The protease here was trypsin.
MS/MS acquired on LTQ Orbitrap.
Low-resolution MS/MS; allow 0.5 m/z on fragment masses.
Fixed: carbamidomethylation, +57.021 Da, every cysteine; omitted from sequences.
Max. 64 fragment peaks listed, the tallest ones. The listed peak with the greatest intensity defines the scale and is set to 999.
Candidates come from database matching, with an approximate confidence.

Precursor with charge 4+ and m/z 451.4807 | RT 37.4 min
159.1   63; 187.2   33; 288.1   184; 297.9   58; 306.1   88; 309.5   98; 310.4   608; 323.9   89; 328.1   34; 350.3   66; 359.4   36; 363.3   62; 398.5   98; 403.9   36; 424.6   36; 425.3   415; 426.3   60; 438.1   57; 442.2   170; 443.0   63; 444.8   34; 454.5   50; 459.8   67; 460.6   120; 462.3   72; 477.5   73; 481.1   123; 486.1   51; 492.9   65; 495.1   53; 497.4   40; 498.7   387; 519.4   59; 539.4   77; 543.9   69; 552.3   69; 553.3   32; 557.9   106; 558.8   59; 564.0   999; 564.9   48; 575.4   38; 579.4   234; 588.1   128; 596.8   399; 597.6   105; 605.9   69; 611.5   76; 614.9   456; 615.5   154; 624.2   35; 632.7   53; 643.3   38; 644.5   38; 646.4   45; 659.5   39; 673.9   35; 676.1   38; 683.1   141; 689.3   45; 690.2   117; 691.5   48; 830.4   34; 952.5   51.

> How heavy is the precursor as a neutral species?
1801.894 Da. Working: subtract the proton mass 1.00728 from the m/z, then multiply by 4.

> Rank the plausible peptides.
IK(+6.02)DPDAAK(+6.02)PEDWDER(+6.02), 99%

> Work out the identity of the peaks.
159.1 -> W immonium, 288.1 -> b5^2, 310.4 -> y2, 323.9 -> b6^2, 359.4 -> b7^2, 363.3 -> b3, 398.5 -> b11^3, 425.3 -> y3, 426.3 -> y3 iso1, 460.6 -> b4 or b12^3, 481.1 -> y12^3, 498.7 -> b13^3, 543.9 -> y8^2, 564.0 -> y14^3, 575.4 -> b5, 579.4 -> y9^2, 588.1 -> b11-H2O^2, 596.8 -> b11^2, 611.5 -> y4, 614.9 -> y10^2, 646.4 -> b6, 690.2 -> b12^2, 952.5 -> y7

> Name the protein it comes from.
Calreticulin (Calr, P14211), residues 208 to 222.

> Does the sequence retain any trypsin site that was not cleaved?
It has none.

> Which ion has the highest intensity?
Peak at m/z 564.0, assigned y14^3: the last 14 residues (KDPDAAKPEDWDER), charge 3+.